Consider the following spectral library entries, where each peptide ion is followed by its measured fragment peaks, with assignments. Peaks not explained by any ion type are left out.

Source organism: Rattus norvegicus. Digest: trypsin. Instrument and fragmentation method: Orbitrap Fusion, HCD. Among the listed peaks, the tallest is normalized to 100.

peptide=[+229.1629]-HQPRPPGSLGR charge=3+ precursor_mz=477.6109
- 230.1701,100.0 tag ion
- 683.3835,97.2 y7
- 367.2297,59.1 b1
- 175.1188,58.8 y1
- 586.3314,57.9 y6
- 919.5104,54.8 y9-NH3
- 495.2882,52.5 b2
- 342.1956,31.3 y7++
- 374.7251,27.4 b4++
- 543.8038,24.9 b8++
- 468.7726,24.6 y9++
- 158.0922,24.2 y1-NH3
- 489.2780,22.8 y5
- 666.3573,18.9 y7-NH3
- 339.2346,17.7 a1
- 366.2115,15.4 b4-NH3++
- 532.8011,14.6 y10++
- 665.3729,13.6 y7-H2O
- 1047.5701,12.5 y10-NH3
- 293.6689,11.7 y6++
- 467.2929,11.5 a2
- 628.8559,10.6 b10++
- 534.7987,9.7 b8-H2O++
- 215.1140,8.3 y2-NH3
- 254.1611,7.9 internal PR
- 242.1132,7.7 internal PGS
- 731.4188,7.3 b4-NH3
- 500.2873,7.0 b7++
- 157.1084,5.5 y1-H2O
- 452.2504,5.4 internal PPGSL
- 411.7331,5.4 y8-NH3++
- 232.1404,5.4 y2
- 524.2911,5.1 y10-NH3++
Assignment confidence: 99%

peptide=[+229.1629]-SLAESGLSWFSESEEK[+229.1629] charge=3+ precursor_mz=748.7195
- 159.0915,100.0 imm W
- 230.1699,78.5 tag ion
- 774.4189,66.6 b6
- 376.2761,63.5 y1
- 956.5239,59.6 b8-H2O
- 120.0806,43.7 imm F
- 974.5344,42.9 b8
- 887.5027,40.3 b7
- 937.4668,40.1 y6
- 721.3925,39.2 y4
- 505.3183,37.5 y2
- 630.3663,36.6 b4
- 501.3234,25.3 b3
- 717.3973,23.0 b5
- 430.2865,22.3 b2
- 634.3613,18.5 y3
- 1084.5334,14.9 y7
- 859.5087,14.7 a7
- 850.4344,14.1 y5
- 756.4086,13.6 b6-H2O
- 246.1234,9.6 internal SW-CO
- 189.0866,9.3 internal ES-CO
- 946.5394,8.9 a8
- 217.0817,8.1 internal ES
- 317.2023,8.0 b1
- 602.3711,7.8 a4
- 199.0711,7.0 internal ES-H2O
- 703.3826,6.3 y4-H2O
- 616.3483,6.0 y3-H2O
- 487.3078,6.0 y2-H2O
- 919.4574,5.4 y6-H2O
- 274.1187,5.3 internal SW
- 402.2921,5.1 a2
- 473.3283,4.6 a3
- 1142.6021,4.1 b9-H2O
- 689.4014,3.8 a5
- 699.3876,3.5 b5-H2O
- 832.4256,3.3 y5-H2O
Assignment confidence: 99%

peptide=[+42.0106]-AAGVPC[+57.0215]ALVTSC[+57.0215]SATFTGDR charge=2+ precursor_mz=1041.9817
- 329.1277,100.0 internal PC[+57.0215]A
- 242.1135,87.1 b3
- 185.0921,60.2 b2
- 175.1189,40.2 y1
- 442.2117,37.2 internal PC[+57.0215]AL
- 1203.5093,25.4 y11 isotope
- 1202.5070,17.8 y11
- 157.0972,15.6 a2
- 448.2149,11.5 y4
- 1101.4596,10.6 y10
- 167.0815,9.7 b2-H2O
- 1301.5754,9.5 y12
- 345.1592,9.4 internal C[+57.0215]AL
- 347.1674,8.3 y3
- 158.0924,8.1 y1-NH3
- 854.3987,6.4 y8
- 1014.4290,6.4 y9
- 431.1885,6.3 y4-NH3
- 595.2830,6.0 y5
- 341.1820,5.9 b4
- 696.3301,5.7 y6
- 120.0807,5.5 imm F
- 133.0430,4.8 imm C(cam)
- 541.2797,4.6 internal PC[+57.0215]ALV
- 273.1195,4.6 y2-NH3
- 1486.6989,4.5 y14 isotope
- 313.1870,4.3 a4
- 1185.4978,3.5 y11-H2O isotope
- 1184.4984,3.3 y11-H2O
- 1414.6647,3.3 y13
- 767.3682,3.2 y7
- 274.1028,3.1 internal TGD
- 1725.7570,3.0 y16-NH3
- 428.1964,2.9 internal VPC[+57.0215]A
- 678.3207,2.8 y6-H2O
- 421.1726,2.6 internal FTGD
- 224.1027,2.5 b3-H2O
- 1485.6976,2.5 y14
- 578.2566,2.2 y5-NH3
Assignment confidence: 99%

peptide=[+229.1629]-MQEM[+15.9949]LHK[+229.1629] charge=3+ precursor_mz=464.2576
- 376.2765,100.0 y1
- 230.1700,89.8 tag ion
- 618.3127,88.6 b3
- 257.1711,65.3 y2++
- 513.3351,60.9 y2
- 489.2700,54.6 b2
- 701.3496,38.5 b4-CH4SO
- 361.2111,38.2 b1
- 590.3177,29.5 a3
- 814.4346,12.5 b5-CH4SO
- 765.3484,9.6 b4
- 333.2157,8.9 a1
- 626.4196,8.5 y3
- 461.2749,7.7 a2
- 442.9254,7.6 precursor-CH4SO+++
- 709.4550,4.4 y4-CH4SO
- 359.2501,3.9 y1-NH3
- 495.3233,3.3 y2-H2O
- 313.7132,3.1 y3++
- 601.2857,2.7 b3-NH3
- 251.1504,2.5 internal LH
- 258.1086,2.4 internal QE
Assignment confidence: 98%

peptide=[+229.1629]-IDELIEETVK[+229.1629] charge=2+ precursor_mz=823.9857
- 230.1698,100.0 tag ion
- 587.3237,51.5 b3
- 458.2810,45.8 b2
- 376.2759,45.5 y1
- 700.4077,40.7 b4
- 343.2542,19.1 b1
- 315.2592,18.5 a1
- 586.3392,15.7 y8-H2O++
- 576.3914,15.5 y3
- 942.5334,13.6 b6
- 813.4918,13.4 b5
- 475.3442,13.2 y2
- 559.3287,12.6 a3
- 834.4761,12.0 y5
- 705.4338,11.1 y4
- 672.4129,10.4 a4
- 1071.5765,7.6 b7
- 358.1607,7.6 internal DEL
- 245.0764,6.5 internal DE
- 947.5594,6.4 y6
- 1061.6473,4.3 y7 isotope
- 785.4971,4.0 a5
- 1060.6426,4.0 y7
- 243.1336,3.9 internal EL
- 241.0815,3.7 internal EE-H2O
- 1154.6119,3.2 b8-H2O
- 816.4669,3.1 y5-H2O
- 1172.6241,2.7 b8
- 356.2161,2.6 internal ELI
- 1304.7122,2.5 y9
- 217.0818,2.5 internal DE-CO
- 215.1390,2.0 internal EL-CO
- 471.2450,1.9 internal DELI
- 259.0924,1.9 internal EE
- 201.1232,1.8 internal TV
- 1043.5782,1.7 a7
- 687.4241,1.7 y4-H2O
Assignment confidence: 99%